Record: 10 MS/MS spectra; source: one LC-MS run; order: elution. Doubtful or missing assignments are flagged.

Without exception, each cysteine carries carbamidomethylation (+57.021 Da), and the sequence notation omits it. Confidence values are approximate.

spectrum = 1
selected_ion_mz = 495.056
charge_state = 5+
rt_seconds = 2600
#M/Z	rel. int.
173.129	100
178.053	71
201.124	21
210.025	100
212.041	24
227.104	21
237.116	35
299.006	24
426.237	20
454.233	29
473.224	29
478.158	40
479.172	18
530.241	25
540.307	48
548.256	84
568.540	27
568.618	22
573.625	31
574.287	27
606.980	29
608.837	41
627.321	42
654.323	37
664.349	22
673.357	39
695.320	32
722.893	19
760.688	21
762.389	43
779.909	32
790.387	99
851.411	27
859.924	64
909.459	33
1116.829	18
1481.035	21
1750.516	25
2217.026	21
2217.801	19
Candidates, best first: {"SIPEGAVVCNVEHHVGDRGVLAR": "90%"}
Residues whose order the peaks leave open: S1-I2, P3-V7, H14-R23
Fragment assignments:
- a2, 173.13
- b2, 201.12
- y10^2, 540.31
- y15^3, 573.63
- y11^2, 608.84
- y12-18^2, 664.35
- y12^2, 673.36
- y13^2, 722.89
- y14^2, 779.91
- y15-17^2, 851.41
- y15^2, 859.92
- y16^2, 909.46

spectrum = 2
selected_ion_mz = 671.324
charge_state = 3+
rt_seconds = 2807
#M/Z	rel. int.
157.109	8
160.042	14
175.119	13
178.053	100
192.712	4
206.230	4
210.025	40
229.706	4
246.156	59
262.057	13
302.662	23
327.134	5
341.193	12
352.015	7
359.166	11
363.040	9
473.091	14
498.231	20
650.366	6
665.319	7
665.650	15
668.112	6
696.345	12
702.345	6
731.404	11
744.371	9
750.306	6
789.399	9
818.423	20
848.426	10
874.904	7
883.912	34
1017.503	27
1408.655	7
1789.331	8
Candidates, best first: {"RPPGYAFLDFEDSRDAR": "90%"}
Residues whose order the peaks leave open: R1-F7, L8-D9, F10-D12, S13-D15
Fragment assignments:
- y1-18, 157.11
- y1, 175.12
- y2, 246.16
- y5^2, 302.66
- internal DSR, 359.17
- y8^2, 498.23
- prec-18^3, 665.32
- prec-17^3, 665.65
- b7, 789.40
- b15-18^2, 874.90
- b15^2, 883.91
- b9, 1017.50
- b12, 1408.66

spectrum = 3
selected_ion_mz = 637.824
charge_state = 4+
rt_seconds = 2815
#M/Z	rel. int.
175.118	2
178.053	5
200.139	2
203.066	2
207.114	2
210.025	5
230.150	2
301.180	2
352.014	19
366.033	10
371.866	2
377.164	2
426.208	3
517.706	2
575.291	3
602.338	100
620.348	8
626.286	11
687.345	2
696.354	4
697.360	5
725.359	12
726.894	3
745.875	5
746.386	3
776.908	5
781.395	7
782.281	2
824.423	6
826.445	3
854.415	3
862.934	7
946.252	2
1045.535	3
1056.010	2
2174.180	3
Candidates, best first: {"RPGDAEVVYASTEKAERELNWK": "90%"}
Residues whose order the peaks leave open: R1-D4, A5-E6, S11-K14, A15-K22
Fragment assignments:
- b4, 426.21
- b6, 626.29
- a7, 697.36
- b7, 725.36
- y12^2, 745.88
- y13^2, 781.40
- b8, 824.42
- y14-17^2, 854.42
- y14^2, 862.93
- y8, 1045.54

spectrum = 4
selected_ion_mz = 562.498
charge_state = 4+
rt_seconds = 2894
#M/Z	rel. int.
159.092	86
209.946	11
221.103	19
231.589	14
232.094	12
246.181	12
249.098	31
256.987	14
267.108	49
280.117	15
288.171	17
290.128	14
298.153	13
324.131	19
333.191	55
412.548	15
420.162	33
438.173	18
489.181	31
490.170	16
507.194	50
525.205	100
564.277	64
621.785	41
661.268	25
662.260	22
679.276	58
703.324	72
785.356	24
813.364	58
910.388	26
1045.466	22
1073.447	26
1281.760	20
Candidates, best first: {"EHGNSPGYYDGRYWTMWK": "99%"}
Residues whose order the peaks leave open: E1-H2, G11-M16, W17-K18
Fragment assignments:
- W immonium, 159.09
- b2-18, 249.10
- b2, 267.11
- b3, 324.13
- y2, 333.19
- b4-18, 420.16
- b4, 438.17
- b5-18, 507.19
- b5, 525.21
- y8^2, 564.28
- y9^2, 621.79
- b7-18, 661.27
- b7-17, 662.26
- b7, 679.28
- y10^2, 703.32
- y12^2, 813.36

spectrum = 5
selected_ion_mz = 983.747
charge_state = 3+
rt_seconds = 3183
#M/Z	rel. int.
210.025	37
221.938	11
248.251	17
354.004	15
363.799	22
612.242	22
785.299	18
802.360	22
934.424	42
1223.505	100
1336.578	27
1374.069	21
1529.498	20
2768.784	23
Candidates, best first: {"TVFREEACDDLGGEFCEPDFQKDAN": "60%"}
Fragment assignments:
- b10^2, 612.24
- y8, 934.42
- b10, 1223.51
- b11, 1336.58

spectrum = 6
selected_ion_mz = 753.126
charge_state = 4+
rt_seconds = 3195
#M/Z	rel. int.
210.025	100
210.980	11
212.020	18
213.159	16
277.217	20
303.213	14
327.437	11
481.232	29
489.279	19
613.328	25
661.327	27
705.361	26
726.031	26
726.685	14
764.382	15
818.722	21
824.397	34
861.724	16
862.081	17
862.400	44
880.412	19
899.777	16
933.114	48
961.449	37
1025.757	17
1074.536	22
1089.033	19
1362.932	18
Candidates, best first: {"IVTIEYDPNRNAYICLIHYGDGEKR": "90%"}
Residues whose order the peaks leave open: I1-V2, T3-I4, P8-L16, G20-D21, G22-E23, K24-R25
Fragment assignments:
- b2, 213.16
- y2, 303.21
- y8^2, 481.23
- y4, 489.28
- y6, 661.33
- y18^3, 726.03
- y19^3, 764.38
- y20^3, 818.72
- y7, 824.40
- y21^3, 861.72
- y23^3, 933.11
- y8, 961.45
- y9, 1074.54

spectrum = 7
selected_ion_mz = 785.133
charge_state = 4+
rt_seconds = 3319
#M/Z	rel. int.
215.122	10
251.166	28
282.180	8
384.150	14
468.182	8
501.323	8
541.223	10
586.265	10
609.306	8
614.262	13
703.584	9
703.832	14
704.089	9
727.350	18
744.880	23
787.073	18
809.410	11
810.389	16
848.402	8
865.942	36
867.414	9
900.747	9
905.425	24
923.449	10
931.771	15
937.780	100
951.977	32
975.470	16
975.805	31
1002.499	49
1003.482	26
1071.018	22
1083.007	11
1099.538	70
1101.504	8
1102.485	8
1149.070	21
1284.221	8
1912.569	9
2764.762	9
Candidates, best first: {"VNLPNGDMVGHTGDIEATVVACEAADRAVR": "99%"}
Residues whose order the peaks leave open: V1-N2, D7-M8, A17-V19, V20-D26, A28-R30
Fragment assignments:
- y4^2, 251.17
- internal PNGD, 384.15
- y4, 501.32
- y11^2, 609.31
- internal PNGDMV, 614.26
- y27^4, 703.58
- y27^4+i, 703.83
- y27^4+2i, 704.09
- y14^2, 744.88
- y15^2, 809.41
- y24^3, 848.40
- y16^2, 865.94
- y25^3, 867.41
- y26^3, 905.43
- y17^2, 923.45
- b27^3, 931.77
- y27^3, 937.78
- y18^2, 951.98
- y28^3, 975.47
- y28^3+i, 975.81
- y19^2, 1002.50
- y20^2, 1071.02
- y21^2, 1099.54
- y10-17, 1101.50
- y22^2, 1149.07

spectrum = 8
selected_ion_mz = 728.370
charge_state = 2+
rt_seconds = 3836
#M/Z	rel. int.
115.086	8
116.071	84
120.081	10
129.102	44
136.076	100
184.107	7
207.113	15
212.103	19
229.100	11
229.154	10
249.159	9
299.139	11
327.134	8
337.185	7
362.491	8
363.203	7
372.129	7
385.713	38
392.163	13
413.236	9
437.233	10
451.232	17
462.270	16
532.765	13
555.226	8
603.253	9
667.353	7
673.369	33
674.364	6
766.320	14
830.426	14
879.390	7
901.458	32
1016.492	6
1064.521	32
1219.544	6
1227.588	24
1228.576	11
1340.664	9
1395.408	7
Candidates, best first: {"SFKVPNPMYYIP": "99%"}
Residues whose order the peaks leave open: S1-K3, P5-N6
Fragment assignments:
- y1, 116.07
- F immonium, 120.08
- Y immonium, 136.08
- internal PN-28, 184.11
- a2, 207.11
- internal PN, 212.10
- internal PM, 229.10
- y2, 229.15
- internal YY-28, 299.14
- internal YY, 327.13
- b6^2, 337.19
- b3, 363.20
- b7^2, 385.71
- internal PMY, 392.16
- b8^2, 451.23
- b4, 462.27
- b9^2, 532.77
- internal PMYY, 555.23
- b6, 673.37
- internal PNPMYY, 766.32
- b8, 901.46
- b9, 1064.52
- b10, 1227.59
- b11, 1340.66

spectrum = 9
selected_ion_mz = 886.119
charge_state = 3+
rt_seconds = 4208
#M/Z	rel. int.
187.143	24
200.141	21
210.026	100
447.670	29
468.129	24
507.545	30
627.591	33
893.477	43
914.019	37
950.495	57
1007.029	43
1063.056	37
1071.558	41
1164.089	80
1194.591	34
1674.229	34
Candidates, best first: {"DTLGQEINVTCEVQQLLGNNRVR": "60%"}
Fragment assignments:
- y15^2, 893.48
- y16^2, 950.50
- y17^2, 1007.03
- y18-17^2, 1063.06
- y18^2, 1071.56
- y20^2, 1164.09

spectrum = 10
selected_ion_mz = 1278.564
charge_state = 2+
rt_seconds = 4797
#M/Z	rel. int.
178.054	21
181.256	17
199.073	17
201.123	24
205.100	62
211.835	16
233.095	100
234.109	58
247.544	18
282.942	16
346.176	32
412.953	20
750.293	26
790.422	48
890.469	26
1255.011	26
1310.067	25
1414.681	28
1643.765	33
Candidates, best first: {"TMISDSDYTEFDNFTKWLGASQ": "90%"}
Residues whose order the peaks leave open: T1-M2, S4-D7, T9-F14, T15-A20, S21-Q22
Fragment assignments:
- internal IS, 201.12
- a2, 205.10
- b2, 233.10
- y2, 234.11
- b3, 346.18
- b7, 750.29
- y8, 890.47
- y14, 1643.77

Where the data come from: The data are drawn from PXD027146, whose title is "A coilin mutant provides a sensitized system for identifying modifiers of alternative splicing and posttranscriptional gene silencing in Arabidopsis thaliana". The biological source of the sample is Arabidopsis thaliana. Experimental condition: strain: Col-0; material: seedlings; time: 2 weeks old. The digestion used trypsin. MS2 spectra: HCD, acquired on Q Exactive.